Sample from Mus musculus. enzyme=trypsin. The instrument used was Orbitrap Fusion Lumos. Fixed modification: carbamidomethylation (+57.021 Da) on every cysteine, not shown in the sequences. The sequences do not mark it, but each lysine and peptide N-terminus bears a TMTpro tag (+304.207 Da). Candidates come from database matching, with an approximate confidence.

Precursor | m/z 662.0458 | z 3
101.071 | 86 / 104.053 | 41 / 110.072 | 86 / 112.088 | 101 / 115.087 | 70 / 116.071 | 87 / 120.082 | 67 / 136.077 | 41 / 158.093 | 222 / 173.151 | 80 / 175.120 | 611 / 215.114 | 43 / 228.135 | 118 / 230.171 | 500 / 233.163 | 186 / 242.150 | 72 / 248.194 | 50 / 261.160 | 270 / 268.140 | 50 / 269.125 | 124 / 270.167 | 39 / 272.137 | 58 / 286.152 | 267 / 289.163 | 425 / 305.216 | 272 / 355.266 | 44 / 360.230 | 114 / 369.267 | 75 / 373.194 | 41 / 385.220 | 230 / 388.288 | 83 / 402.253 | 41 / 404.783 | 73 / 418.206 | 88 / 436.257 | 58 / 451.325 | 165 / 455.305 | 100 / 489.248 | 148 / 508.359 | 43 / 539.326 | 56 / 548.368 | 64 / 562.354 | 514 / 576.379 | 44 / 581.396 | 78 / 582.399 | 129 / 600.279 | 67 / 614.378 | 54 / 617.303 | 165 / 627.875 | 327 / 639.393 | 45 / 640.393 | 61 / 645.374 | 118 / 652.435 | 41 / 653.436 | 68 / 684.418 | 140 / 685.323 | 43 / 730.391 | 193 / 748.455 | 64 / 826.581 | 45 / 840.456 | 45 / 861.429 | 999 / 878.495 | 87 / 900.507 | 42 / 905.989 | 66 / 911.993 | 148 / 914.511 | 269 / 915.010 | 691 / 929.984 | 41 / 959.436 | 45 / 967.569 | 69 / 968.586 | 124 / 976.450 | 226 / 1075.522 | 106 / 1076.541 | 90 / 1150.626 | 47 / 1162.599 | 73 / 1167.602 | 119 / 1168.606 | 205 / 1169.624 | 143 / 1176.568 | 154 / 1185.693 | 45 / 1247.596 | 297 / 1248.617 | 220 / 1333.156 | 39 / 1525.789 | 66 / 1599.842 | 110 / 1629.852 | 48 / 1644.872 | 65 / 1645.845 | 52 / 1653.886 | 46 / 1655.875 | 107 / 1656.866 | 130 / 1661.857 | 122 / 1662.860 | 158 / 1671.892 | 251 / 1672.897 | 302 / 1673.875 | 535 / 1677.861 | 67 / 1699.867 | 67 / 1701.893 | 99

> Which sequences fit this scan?
KATVDMLQAEGGR
P(correct): 99%
Competing matches: none in contention

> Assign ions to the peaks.
m/z 101.07: imm. Q
m/z 104.05: imm. M
m/z 112.09: imm. R-NH3
m/z 158.09: y1-NH3
m/z 175.12: y1
m/z 215.11: y2-NH3
m/z 272.14: y3-NH3
m/z 289.16: y3
m/z 305.22: intact tag
m/z 369.27: b1 2+
m/z 373.19: internal MLQ
m/z 404.78: b2 2+
m/z 418.21: y4
m/z 455.31: b3 2+
m/z 489.25: y5
m/z 562.35: b5 2+
m/z 600.28: y6-NH3
m/z 617.30: y6
m/z 627.88: b6 2+
m/z 684.42: b7 2+
m/z 730.39: y7
m/z 748.46: b8 2+
m/z 861.43: y8
m/z 959.44: y9-NH3
m/z 976.45: y9
m/z 1075.52: y10
m/z 1176.57: y11
m/z 1247.60: y12